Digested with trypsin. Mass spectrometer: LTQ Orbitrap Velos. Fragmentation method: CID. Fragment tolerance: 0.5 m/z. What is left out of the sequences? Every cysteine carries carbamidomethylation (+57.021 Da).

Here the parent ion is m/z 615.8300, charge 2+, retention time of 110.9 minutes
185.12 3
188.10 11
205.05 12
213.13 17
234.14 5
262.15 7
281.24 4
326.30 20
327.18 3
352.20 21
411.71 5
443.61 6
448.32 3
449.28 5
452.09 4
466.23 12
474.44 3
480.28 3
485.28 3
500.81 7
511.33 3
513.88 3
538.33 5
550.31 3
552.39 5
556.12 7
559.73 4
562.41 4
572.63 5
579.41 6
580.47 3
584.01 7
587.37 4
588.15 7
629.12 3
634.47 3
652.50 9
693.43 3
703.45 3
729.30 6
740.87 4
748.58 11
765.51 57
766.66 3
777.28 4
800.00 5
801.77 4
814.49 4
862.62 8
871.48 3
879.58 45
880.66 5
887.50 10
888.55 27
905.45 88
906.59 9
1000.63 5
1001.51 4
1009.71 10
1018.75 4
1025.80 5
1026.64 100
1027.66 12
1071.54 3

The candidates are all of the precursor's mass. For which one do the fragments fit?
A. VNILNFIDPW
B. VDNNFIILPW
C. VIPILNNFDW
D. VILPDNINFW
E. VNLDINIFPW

Selected: D, VILPDNINFW. For the b and y ions, the match counts are 4 for A, 4 for B, 4 for C, 14 for D and 5 for E.

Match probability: 99%
Identified fragments: y1 at 205.05, y2 at 352.20, y3 at 466.23, y4 at 579.41, y5 at 693.43, y7 at 905.45, b2 at 213.13, b3 at 326.30, b5 at 538.33, b6 at 652.50, b7 at 765.51, b8 at 879.58, b9 at 1026.64, y1-NH3 at 188.10, y3-H2O at 448.32, y3-NH3 at 449.28, y7-H2O at 887.50, y8-H2O at 1000.63, b6-H2O at 634.47, b7-NH3 at 748.58, b8-NH3 at 862.62, b9-NH3 at 1009.71, a2 at 185.12, y4 iso1 at 580.47, b7 iso1 at 766.66, b8 iso1 at 880.66, y7 iso1 at 906.59, b9 iso1 at 1027.66